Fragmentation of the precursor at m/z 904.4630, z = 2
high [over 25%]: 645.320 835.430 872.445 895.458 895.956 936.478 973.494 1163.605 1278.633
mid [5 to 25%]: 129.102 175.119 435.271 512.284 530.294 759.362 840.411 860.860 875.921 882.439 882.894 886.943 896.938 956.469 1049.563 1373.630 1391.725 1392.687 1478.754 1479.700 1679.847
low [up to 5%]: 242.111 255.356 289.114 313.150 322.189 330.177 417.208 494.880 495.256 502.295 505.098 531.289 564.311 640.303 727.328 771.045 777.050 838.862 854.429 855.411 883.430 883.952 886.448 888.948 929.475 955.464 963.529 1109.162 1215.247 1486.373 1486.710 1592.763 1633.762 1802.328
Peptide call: KSNSIDNLTPSSELFR
Match confidence: confident, 99%
Modified residues: none
Formula: C77H126N22O28
Theoretical neutral mass: 1806.9112 Da
Bonds covered: 12 of 15
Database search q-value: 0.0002
Species: Schizosaccharomyces pombe
Observed mass: 1806.911 Da
Order not shown by the fragments: S2-N3, P10-S12
Assigned peaks: y1 175.119, internal SNS 289.114, b3-17 313.150, y2 322.189, b3 330.177, b4 417.208, y3 435.271, a5 502.295, b5-18 512.284, b5 530.294, y4 564.311, b6 645.320, b7 759.362, y7 835.430, y15^2 840.411, b8-18 854.429, b8-17 855.411, b8 872.445, precursor-18^2 895.458, precursor-17^2 895.956, y8 936.478, b9-17 956.469, b9 973.494, y9 1049.563, y10 1163.605, y11 1278.633, y12 1391.725, y13 1478.754

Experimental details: The sample was prepared from Schizosaccharomyces pombe. Experimental condition: strain: h- cwf28-TAP::KanMX4; genotype: Cwf28 C-terminally TAP-tagged; material: tandem affinity purification eluate from cells; treatment: bait: Cwf28-TAP; medium: YE + 5S, 32 °C; extract: tandem affinity purification, tryptic digest. Proteolysis: trypsin. Instrument used: LTQ Orbitrap Elite. Fragmentation used: HCD.